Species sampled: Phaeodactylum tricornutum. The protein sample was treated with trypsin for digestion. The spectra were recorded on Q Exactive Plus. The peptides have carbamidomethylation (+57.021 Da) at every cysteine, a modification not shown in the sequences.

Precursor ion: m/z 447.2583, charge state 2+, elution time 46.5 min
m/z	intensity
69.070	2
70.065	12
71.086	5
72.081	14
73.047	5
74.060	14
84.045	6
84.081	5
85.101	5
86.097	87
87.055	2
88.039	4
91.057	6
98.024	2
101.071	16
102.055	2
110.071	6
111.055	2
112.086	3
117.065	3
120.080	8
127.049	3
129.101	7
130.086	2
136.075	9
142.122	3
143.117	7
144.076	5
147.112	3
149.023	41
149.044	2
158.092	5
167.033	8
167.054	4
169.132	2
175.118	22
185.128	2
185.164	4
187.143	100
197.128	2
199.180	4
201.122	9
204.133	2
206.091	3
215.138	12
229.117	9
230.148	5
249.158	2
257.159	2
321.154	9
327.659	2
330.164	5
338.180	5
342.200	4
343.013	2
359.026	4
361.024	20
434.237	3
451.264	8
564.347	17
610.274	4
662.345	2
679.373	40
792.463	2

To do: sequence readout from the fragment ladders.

The 2+ precursor at m/z 447.2583 corresponds to a neutral mass of 892.502 Da.

y ions in order from the C-terminus, measured from water plus a proton (19.018):
y1 175.118: +156.100 = R
y2 338.180: +163.062 = Y
y3 451.264: +113.084 = L/I
y4 564.347: +113.083 = L/I
y5 679.373: +115.026 = D
y6 792.463: +113.090 = L/I
Going from the last y ion to the whole peptide (MH+): 101.05 = T

b ions read from the N-terminal end; the starting point is a proton (1.007):
b2 215.138: +214.131 = a mass that would fit L/I + T
b3 330.164: +115.026 = D

matched_peptide = TLDLLYR; calculated_mass = 892.502 Da. Caveat: nothing in these steps tells L from I.

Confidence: 99%
Peak labels: 175.118 is y1 | 338.180 is y2 | 451.264 is y3 | 564.347 is y4 | 679.373 is y5 | 792.463 is y6 | 215.138 is b2 | 330.164 is b3 | 158.092 is y1-17 | 321.154 is y2-17 | 434.237 is y3-17 | 662.345 is y5-17 | 197.128 is b2-18 | 74.060 is a1 | 187.143 is a2 | 201.122 is internal-LD-28 | 229.117 is internal-LD | 342.200 is internal-LDL | 86.097 is imm L/I | 88.039 is imm D | 112.086 is imm R-17 | 136.075 is imm Y